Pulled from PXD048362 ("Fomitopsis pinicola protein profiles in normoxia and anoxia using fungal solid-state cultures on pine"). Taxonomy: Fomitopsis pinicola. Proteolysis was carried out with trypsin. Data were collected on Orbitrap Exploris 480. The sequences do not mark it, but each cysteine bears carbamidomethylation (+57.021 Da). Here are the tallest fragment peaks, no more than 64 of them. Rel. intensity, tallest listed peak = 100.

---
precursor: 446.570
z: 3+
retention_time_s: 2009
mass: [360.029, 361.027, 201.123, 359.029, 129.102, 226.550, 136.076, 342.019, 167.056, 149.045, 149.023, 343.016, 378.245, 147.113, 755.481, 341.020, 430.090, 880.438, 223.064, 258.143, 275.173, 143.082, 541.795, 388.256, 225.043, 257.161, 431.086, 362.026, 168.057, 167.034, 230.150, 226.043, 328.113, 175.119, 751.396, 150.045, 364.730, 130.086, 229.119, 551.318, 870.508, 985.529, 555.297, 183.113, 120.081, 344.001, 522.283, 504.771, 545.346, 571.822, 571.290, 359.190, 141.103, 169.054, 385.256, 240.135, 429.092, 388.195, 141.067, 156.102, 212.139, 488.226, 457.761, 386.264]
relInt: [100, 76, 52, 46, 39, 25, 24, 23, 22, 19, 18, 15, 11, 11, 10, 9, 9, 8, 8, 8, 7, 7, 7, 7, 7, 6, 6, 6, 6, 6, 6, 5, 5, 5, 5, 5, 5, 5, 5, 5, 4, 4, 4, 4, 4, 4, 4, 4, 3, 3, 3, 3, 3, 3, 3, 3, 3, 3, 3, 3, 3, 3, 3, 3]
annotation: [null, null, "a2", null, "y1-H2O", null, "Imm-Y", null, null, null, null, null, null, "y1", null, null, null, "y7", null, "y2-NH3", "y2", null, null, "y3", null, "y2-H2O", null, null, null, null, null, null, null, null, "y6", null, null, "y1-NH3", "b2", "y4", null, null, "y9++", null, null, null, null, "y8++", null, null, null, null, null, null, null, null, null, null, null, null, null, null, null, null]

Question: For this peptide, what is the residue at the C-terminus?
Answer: K, that is, lysine.

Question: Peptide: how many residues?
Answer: Number of residues: 11.

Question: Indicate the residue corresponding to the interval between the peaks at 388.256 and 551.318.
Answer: A gap of 163.062 fits tyrosine (Y), residue mass 163.063.

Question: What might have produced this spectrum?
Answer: DLTKEEAYIQK
Confidence: 99%